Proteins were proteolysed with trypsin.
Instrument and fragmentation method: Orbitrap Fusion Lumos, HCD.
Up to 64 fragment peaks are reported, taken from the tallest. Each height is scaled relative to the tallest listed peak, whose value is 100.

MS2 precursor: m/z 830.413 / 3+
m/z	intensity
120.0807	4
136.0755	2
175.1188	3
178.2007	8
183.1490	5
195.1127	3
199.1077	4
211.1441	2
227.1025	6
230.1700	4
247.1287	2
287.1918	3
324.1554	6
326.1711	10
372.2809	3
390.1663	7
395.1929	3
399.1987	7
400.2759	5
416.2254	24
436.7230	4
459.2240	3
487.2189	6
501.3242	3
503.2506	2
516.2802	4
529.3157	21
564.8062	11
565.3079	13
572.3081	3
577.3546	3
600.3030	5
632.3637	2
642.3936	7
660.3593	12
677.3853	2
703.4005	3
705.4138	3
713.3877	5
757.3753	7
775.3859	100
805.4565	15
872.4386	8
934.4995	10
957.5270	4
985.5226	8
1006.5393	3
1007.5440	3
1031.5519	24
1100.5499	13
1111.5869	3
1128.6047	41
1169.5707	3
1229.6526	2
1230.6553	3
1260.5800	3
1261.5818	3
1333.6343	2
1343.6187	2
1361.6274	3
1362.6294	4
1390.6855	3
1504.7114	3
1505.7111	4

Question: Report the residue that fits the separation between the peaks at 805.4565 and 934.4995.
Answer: A gap of 129.0430 fits glutamate (E), residue mass 129.0426.

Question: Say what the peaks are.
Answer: 175.1188 [y1 +R]; 416.2254 [y4 +PGS]; 642.3936 [y6 +IL]; 805.4565 [y7 +Y]; 934.4995 [y8 +E]; 1031.5519 [y9 +P]; 516.2802 [y9^2+]; 1128.6047 [y10 +P]; 564.8062 [y10^2+]; 1229.6526 [y11 +T]; 1504.7114 [y13 +DC[+57.0215]]; 287.1918 [b1 +[+229.1629]-G]; 400.2759 [b2 +L]; 529.3157 [b3 +E]; 660.3593 [b4 +M]; 775.3859 [b5 +D]; 872.4386 [b6 +P]; 985.5226 [b7 +I]; 1100.5499 [b8 +D]; 1260.5800 [b9 +C[+57.0215]]; 1361.6274 [b10 +T]; 399.1987 [y4-NH3]; 1111.5869 [y10-NH3]; 757.3753 [b5-H2O]; 1343.6187 [b10-H2O]; 372.2809 [a2]; 501.3242 [a3]; 632.3637 [a4]; 957.5270 [a7]; 1333.6343 [a10]; 183.1490 [internal-PI-CO]; 195.1127 [internal-PP]; 199.1077 [internal-TP]; 211.1441 [internal-PI]; 227.1025 [internal-PE]; 324.1554 [internal-PPE]; 326.1711 [internal-DPI]; 390.1663 [internal-PEY]; 487.2189 [internal-PPEY]; 503.2506 [internal-PEYI]; 600.3030 [internal-PPEYI]; 713.3877 [internal-PPEYIL]; 136.0755 [Y immonium]; 230.1700 [whole tag]; 565.3079 [y10^2+ M+1]; 1230.6553 [y11 M+1]; 1261.5818 [b9 M+1]; 1362.6294 [b10 M+1]; 1505.7111 [y13 M+1]

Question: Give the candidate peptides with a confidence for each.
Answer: [+229.1629]-GLEMDPIDC[+57.0215]TPPEYILPGSR, 99%

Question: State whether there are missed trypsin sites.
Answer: No missed cleavages.